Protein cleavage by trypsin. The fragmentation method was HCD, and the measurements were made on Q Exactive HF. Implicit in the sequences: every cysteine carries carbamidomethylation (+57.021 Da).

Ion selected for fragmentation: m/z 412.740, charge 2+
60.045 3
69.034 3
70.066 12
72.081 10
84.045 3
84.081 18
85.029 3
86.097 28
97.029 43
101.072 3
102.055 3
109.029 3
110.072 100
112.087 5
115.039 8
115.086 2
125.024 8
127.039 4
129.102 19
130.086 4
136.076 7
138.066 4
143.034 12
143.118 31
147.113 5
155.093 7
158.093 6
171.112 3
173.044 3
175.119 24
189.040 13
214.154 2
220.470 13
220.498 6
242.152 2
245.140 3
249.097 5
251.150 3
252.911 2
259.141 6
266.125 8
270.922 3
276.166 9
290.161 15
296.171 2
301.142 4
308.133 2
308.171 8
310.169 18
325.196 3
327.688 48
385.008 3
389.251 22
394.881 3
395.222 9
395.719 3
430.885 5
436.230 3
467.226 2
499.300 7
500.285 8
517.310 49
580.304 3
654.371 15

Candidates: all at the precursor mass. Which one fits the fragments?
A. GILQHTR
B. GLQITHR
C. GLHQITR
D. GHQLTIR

Choice C, GLHQITR. b and y ions that find a matching peak: 5 for A, 4 for B, 9 for C and 3 for D.

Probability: 98%
Labelled peaks: 110.072 -> imm. H, 517.310 -> y4, 327.688 -> y5++, 143.118 -> a2, 86.097 -> imm. L/I, 175.119 -> y1, 389.251 -> y3, 290.161 -> b3-H2O, 654.371 -> y5, 276.166 -> y2, 266.125 -> internal HQ, 308.171 -> b3, 500.285 -> y4-NH3, 499.300 -> y4-H2O, 259.141 -> y2-NH3, 158.093 -> y1-NH3, 112.087 -> imm. R-NH3, 84.045 -> imm. Q-NH3, 251.150 -> internal LH, 436.230 -> b4, 101.072 -> imm. Q, 171.112 -> b2, 214.154 -> internal QI-CO, 242.152 -> internal QI